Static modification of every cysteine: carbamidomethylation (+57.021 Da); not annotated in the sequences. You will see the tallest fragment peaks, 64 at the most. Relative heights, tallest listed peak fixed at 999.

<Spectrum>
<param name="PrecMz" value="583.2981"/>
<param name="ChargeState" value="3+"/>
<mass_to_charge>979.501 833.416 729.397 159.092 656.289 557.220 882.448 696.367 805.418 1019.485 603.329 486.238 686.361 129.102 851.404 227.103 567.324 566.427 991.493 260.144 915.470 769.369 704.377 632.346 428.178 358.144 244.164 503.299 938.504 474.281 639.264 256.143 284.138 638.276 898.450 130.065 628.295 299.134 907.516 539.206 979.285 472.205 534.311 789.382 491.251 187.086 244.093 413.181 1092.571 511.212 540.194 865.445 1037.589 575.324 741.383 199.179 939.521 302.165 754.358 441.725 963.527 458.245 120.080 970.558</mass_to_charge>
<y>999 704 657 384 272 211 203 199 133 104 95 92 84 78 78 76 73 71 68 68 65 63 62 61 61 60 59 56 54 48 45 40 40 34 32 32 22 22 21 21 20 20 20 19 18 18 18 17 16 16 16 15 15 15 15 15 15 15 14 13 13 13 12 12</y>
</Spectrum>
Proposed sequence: RVAFETEWPEMKPK [near certain, 99%]
Error: -2.2 ppm; Share of listed intensity explained: 53%; Cleavages seen: 8 of 13; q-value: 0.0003; From protein: glutathione transferase (LOC113497263, A0A7E5VWQ0); Location: 33-46; Taxon: Trichoplusia ni; Residues the ladder does not order: R1-F4, M11-K12, P13-K14
Labelled peaks: b2-NH3^2 120.080; y1-H2O 129.102; imm W 159.092; internal PE 227.103; y2 244.164; internal WP-CO 256.143; internal MK 260.144; internal WP 284.138; b5^2 302.165; internal PEM 358.144; internal EWP 413.181; y7^2 458.245; b4 474.281; internal PEMK 486.238; y4 503.299; b5 603.329; y5 632.346; b6-H2O 686.361; b6 704.377; y6 729.397; a7 805.418; b7 833.416; y7-NH3 898.450; y7 915.470; a8 991.493; b8 1019.485

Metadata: Organisms in this study: Spodoptera frugiperda and Trichoplusia ni. Sample conditions: strain: High Five; material: cells; extract: tryptic peptides, high pH reversed-phase prefractionated; method: MaxQuant Andromeda peak list, HCD FTMS. Protease used: trypsin. These are deconvoluted peaks, so an ion of higher charge, the precursor included, can appear at its 1+ m/z.